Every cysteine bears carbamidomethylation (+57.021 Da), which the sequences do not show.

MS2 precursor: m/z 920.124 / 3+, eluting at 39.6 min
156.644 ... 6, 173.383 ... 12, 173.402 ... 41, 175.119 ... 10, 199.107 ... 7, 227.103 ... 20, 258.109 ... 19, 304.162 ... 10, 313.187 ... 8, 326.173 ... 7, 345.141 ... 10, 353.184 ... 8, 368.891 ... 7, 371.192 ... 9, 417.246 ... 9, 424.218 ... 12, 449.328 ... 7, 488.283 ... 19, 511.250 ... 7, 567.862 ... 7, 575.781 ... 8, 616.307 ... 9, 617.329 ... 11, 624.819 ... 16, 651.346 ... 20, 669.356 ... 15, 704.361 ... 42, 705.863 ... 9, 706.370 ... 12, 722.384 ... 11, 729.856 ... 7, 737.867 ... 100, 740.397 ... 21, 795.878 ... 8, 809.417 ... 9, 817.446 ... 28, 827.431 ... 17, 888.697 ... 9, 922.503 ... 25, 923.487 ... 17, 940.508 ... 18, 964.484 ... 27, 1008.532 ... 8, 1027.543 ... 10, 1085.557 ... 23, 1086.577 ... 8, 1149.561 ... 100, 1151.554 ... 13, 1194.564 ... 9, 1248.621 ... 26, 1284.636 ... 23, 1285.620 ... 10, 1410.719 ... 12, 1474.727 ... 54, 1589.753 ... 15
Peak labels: y1 at 175.119 | y2 at 304.162 | y3 at 417.246 | y4 at 488.283 | y5 at 617.329 | y6 at 704.361 | y7 at 817.446 | y8 at 964.484 | y10 at 1149.561 | y11 at 1248.621 | y11^2 at 624.819 | y13 at 1474.727 | y13^2 at 737.867 | y14 at 1589.753 | b2 at 258.109 | b3 at 371.192 | b6 at 669.356 | b7 at 740.397 | b8 at 827.431 | b9 at 940.508 | b10 at 1027.543 | b13 at 1284.636 | y10-CH4SO at 1085.557 | y11-NH3^2 at 616.307 | y13-CH4SO at 1410.719 | y13-CH4SO^2 at 705.863 | b3-H2O at 353.184 | b4-H2O at 424.218 | b6-H2O at 651.346 | b7-H2O at 722.384 | b8-H2O at 809.417 | b9-H2O at 922.503 | b9-NH3 at 923.487 | internal PE-CO at 199.107 | internal PE at 227.103 | internal QIA at 313.187 | internal PEV at 326.173 | internal SAAD at 345.141 | internal PEVGQ at 511.250 | y13-CH4SO^2 M+1 at 706.370
Hits:
1) EQIAQVASISAADPEVGQM[Oxidation]ISEAIER - confident
Explained intensity: 84% | Bonds covered: 19 of 25 | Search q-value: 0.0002 | Source protein: Chaperonin GroEL (groL2, A0A0D8FWT3) | Protein's organism: Ferrimicrobium acidiphilum | Precursor neutral mass: 2757.350 Da | Order taken from the database: E1-Q2, A4-V6, P14-E15, G17-Q18

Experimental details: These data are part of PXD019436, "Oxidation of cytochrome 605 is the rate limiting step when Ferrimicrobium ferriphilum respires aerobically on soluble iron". The sample was sourced from Ferrimicrobium acidiphilum DSM 19497. The sample: run type: fraction series; strain: DSM 19497; material: cells; fraction: basic reverse phase fraction 07. Digestion: trypsin. Acquisition: HCD on Orbitrap Fusion.